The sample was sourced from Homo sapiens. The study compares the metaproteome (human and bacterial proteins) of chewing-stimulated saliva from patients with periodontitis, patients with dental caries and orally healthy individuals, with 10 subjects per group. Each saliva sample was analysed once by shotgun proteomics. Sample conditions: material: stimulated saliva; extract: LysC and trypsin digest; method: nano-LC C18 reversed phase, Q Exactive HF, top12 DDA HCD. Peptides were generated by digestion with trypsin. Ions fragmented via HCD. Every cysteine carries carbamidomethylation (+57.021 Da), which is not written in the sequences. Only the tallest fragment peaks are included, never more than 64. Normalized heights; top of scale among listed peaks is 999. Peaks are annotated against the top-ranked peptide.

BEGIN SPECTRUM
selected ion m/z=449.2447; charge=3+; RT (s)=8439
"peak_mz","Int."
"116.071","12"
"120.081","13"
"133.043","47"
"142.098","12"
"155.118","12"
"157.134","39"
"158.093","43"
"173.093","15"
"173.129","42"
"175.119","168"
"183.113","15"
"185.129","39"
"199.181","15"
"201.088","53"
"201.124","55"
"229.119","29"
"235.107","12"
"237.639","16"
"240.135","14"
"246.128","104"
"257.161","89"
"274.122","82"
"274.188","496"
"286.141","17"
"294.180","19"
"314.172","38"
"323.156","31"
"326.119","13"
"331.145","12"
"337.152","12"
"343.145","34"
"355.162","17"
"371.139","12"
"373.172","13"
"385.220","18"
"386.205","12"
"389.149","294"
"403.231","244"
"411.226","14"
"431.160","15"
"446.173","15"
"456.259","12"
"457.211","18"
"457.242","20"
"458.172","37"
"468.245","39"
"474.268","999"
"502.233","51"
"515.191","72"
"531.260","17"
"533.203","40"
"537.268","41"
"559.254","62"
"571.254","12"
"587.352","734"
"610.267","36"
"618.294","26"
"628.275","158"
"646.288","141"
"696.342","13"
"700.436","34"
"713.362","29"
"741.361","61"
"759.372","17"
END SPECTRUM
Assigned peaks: 133.043: a1 | 157.134: int(IA-CO) | 158.093: y1-NH3 | 173.093: int(AE-CO) | 173.129: int(SI-CO) | 175.119: y1 | 183.113: int(SI-H2O) | 185.129: int(IA) | 201.088: int(AE) | 201.124: int(SI) | 229.119: int(LD) | 237.639: y4²⁺ | 246.128: a2 | 257.161: y2-NH3 | 274.122: b2 | 274.188: y2 | 286.141: int(DLG) | 294.180: y5²⁺ | 314.172: int(IAE) | 371.139: b3-H2O | 373.172: int(DLGS) | 385.220: y3-H2O | 386.205: y3-NH3 | 389.149: b3 | 403.231: y3 | 456.259: y4-H2O | 457.242: y4-NH3 | 474.268: y4 | 502.233: b4 | 531.260: a5 | 559.254: b5 | 587.352: y5 | 618.294: a6 | 628.275: b6-H2O | 646.288: b6 | 700.436: y6 | 741.361: b7-H2O | 759.372: b7
First choice: CLDLGSIIAEVR 99%
Formula: C57H100N16O19S | Theoretical neutral mass: 1344.7071 Da | Mass error: +3.8 ppm | Bond coverage: 10 of 11 | Protein's organism: Homo sapiens